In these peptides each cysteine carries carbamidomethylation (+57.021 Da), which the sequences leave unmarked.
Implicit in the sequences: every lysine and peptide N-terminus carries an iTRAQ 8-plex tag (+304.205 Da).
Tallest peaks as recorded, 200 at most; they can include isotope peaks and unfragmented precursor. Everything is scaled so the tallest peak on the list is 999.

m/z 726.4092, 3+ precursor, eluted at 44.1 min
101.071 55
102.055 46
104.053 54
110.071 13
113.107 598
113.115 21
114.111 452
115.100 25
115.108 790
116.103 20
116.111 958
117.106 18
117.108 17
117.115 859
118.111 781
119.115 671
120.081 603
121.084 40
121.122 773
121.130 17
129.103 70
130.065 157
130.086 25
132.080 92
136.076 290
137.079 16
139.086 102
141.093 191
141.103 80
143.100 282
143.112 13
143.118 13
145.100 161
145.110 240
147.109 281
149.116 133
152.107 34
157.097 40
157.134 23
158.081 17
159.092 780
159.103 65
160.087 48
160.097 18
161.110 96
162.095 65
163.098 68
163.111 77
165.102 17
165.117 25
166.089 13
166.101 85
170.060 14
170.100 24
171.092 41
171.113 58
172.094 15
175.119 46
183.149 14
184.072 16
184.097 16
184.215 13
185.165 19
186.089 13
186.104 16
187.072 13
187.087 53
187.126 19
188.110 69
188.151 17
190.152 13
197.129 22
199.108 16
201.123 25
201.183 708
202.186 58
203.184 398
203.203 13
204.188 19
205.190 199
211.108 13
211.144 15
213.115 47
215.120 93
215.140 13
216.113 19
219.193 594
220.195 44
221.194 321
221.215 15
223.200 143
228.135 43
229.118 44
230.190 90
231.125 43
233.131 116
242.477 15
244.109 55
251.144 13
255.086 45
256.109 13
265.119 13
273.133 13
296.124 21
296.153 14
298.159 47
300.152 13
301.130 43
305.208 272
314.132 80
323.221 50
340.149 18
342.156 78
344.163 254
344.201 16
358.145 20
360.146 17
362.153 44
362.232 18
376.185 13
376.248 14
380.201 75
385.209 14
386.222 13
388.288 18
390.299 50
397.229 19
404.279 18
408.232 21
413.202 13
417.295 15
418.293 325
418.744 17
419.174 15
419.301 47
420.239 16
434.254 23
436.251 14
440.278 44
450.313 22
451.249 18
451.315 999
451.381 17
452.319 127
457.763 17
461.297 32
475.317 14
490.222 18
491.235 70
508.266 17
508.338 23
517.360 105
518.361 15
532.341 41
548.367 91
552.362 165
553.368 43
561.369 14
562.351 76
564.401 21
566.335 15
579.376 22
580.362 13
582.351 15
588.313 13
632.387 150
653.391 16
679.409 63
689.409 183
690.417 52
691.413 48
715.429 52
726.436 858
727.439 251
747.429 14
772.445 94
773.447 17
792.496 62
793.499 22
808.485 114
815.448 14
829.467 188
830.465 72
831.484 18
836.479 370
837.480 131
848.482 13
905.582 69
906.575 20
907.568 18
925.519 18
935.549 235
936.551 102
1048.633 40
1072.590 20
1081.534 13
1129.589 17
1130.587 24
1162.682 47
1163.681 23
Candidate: IVDGFVLGGWGGYTK, 99%
Calculated monoisotopic mass: 2176.2142 Da
Share of listed intensity explained: 52%
Backbone bonds with an ion: 13 of 14
Protein match: Porin type major outer membrane protein (MAE_10010, B0JRS3)
Taxon: Microcystis aeruginosa
Measured neutral mass: 2176.206 Da
Residues whose order the peaks leave open: none
Assigned peaks:
113.107,reporter
113.115,reporter
114.111,reporter
115.108,reporter
116.103,reporter
116.111,reporter
117.106,reporter
117.108,reporter
117.115,reporter
118.111,reporter
119.115,reporter
121.122,reporter
136.076,immonium Y
137.079,immonium Y 13C
159.092,immonium W
160.097,immonium W 13C
228.135,internal LGG
301.130,internal GGW
305.208,intact tag
390.299,a1+
418.293,b1+
451.315,y1+
452.319,y1+ 13C
508.266,y6++
517.360,b2+
518.361,b2+ 13C
552.362,y2+
553.368,y2+ 13C
632.387,b3+
689.409,b4+
690.417,b4+ 13C
715.429,y3+
772.445,y4+
773.447,y4+ 13C
808.485,a5+
829.467,y5+
830.465,y5+ 13C
836.479,b5+
837.480,b5+ 13C
935.549,b6+
936.551,b6+ 13C
1048.633,b7+
1129.589,y8+
1130.587,y8+ 13C
1162.682,b9+
1163.681,b9+ 13C

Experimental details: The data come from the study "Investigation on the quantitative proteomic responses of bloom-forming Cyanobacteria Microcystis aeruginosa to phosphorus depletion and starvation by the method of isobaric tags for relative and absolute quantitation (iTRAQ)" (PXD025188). The specimen is from Microcystis aeruginosa. Conditions of this sample: strain: FACHB-905; material: cells; medium: BG-11 with varied phosphorus; time: 7 days; mixed conditions: phosphorus 5.4 mg/L (2 replicates), 0.054 mg/L (3 replicates), 0 mg/L (3 replicates); fraction: SCX fraction 5. Enzyme: trypsin. Which instrument and fragmentation? Q Exactive HF and HCD.